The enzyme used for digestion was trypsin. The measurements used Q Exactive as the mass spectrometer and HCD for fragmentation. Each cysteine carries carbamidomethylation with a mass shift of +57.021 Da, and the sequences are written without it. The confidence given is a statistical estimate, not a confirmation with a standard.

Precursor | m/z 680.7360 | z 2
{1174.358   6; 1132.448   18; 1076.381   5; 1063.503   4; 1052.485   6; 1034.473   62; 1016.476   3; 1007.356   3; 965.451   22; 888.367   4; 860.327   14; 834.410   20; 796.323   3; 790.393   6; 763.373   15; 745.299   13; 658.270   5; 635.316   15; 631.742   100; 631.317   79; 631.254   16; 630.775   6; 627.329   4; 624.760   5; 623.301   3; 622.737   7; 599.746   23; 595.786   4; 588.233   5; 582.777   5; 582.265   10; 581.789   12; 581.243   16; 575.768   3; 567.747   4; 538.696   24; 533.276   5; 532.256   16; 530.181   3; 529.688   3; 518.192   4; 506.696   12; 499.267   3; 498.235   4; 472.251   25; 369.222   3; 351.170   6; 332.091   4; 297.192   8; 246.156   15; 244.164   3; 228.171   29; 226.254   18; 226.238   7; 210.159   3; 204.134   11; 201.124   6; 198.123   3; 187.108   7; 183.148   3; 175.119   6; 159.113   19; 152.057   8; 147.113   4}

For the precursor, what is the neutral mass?
Subtract 1.00728 from the m/z and multiply the result by 2: 1359.457 Da.

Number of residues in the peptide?
Peptide length = 11 residues.

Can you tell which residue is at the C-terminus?
That is lysine (K).

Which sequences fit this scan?
1. SVS[Phospho]M[Oxidation]DSCFM[Oxidation]GK (prob. 99%)

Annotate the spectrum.
147.113 = y1, 159.113 = a2, 187.108 = b2, 204.134 = y2, 351.170 = y3, 498.235 = y4, 518.192 = b5-H3PO4, 538.696 = y9-H3PO4++, 588.233 = y10-H3PO4++, 631.742 = precursor-H3PO4++, 658.270 = y5, 745.299 = y6, 796.323 = y7-CH4SO, 860.327 = y7, 1007.356 = y8, 1076.381 = y9-H3PO4, 1174.358 = y9